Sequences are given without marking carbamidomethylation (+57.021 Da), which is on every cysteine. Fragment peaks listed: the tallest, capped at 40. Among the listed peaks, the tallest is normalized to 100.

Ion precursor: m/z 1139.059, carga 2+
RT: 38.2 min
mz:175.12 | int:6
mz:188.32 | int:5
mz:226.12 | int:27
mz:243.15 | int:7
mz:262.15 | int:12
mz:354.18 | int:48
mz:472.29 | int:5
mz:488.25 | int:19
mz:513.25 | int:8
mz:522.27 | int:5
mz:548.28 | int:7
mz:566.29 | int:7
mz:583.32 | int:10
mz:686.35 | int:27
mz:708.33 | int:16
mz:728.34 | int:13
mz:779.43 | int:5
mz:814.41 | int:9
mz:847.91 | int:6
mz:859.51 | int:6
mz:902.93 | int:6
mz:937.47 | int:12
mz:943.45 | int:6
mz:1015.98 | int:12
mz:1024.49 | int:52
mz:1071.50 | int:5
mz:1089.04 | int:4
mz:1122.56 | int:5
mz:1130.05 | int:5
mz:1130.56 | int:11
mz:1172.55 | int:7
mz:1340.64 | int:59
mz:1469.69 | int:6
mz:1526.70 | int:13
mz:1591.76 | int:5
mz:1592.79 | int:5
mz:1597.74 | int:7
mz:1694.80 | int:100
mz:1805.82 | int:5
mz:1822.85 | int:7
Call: TKPQQPAGEPATQEQPTPESR (prob. 0.99)
Calculated mass: 2276.1033 Da | Intensity explained: 85% | Bond coverage: 15 of 20 | Protein: Rabphilin-3A (Rph3a, P47708) | Residues: 172-192 | Species: Mus musculus
Matched peaks: y1+ 175.12, internal PQ 226.12, y2+ 262.15, internal PQQ 354.18, y4+ 488.25, internal PQQPA 522.27, b5-NH3+ 566.29, b5+ 583.32, y6+ 686.35, y7+ 814.41, y16++ 847.91, y17-H2O++ 902.93, b9+ 937.47, y8+ 943.45, y19-NH3++ 1015.98, y19++ 1024.49, y9+ 1071.50, parent-H2O++ 1130.05, parent-H2O++ iso1 1130.56, y10+ 1172.55, y12+ 1340.64, y13+ 1469.69, y14+ 1526.70, b15+ 1591.76, y15+ 1597.74, y16+ 1694.80, y17-NH3+ 1805.82, y17+ 1822.85

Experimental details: Taxon: Mus musculus. Sample details: genotype: wild type. The digestion used trypsin. MS instrument: Q Exactive Plus | fragmentation: HCD.